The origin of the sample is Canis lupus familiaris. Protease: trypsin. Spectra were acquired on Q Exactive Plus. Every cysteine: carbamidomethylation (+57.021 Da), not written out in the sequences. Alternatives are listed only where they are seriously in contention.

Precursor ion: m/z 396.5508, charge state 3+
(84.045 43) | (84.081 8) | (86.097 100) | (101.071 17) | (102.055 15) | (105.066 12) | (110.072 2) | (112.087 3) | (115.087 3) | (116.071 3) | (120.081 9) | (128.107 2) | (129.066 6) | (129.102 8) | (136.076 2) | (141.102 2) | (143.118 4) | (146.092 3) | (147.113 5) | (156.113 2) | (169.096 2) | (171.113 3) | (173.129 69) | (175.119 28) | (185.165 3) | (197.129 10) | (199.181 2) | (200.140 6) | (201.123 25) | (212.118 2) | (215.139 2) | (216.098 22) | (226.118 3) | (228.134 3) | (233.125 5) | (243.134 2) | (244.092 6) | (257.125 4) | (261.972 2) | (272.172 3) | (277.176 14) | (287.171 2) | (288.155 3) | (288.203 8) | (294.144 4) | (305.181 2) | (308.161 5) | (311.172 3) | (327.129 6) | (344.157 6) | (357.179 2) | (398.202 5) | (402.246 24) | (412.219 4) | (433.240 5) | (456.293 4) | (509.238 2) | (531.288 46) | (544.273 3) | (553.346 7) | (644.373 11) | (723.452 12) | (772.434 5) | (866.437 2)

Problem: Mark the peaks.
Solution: 86.097 = imm. L/I, 173.129 = a2, 531.288 = y4, 84.045 = imm. E-H2O, 175.119 = y1, 201.123 = b2, 402.246 = y3, 216.098 = int SQ, 101.071 = imm. Q, 102.055 = imm. E, 644.373 = y5, 288.203 = y2, 200.140 = int NI-CO, 244.092 = int EN, 344.157 = int SQQ, 398.202 = b4-H2O, 772.434 = y6, 257.125 = int QQ, 288.155 = b3, 544.273 = b5, 112.087 = imm. R-NH3, 228.134 = int NI, 357.179 = int IEN, 215.139 = int IE-CO, 243.134 = int IE

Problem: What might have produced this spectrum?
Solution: SLSQQIENIR (very high)

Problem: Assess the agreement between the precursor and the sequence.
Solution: Calculated m/z 396.5508 implies an error of 0.0 ppm.

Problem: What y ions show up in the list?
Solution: y1, y2, y3, y4, y5 and y6.

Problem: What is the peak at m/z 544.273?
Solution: m/z 544.273 is due to b5, that is, the first 5 residues (SLSQQ), charge 1+.

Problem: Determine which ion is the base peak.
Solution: Peak m/z 86.097 -> imm. L/I: the immonium ion of leucine or isoleucine.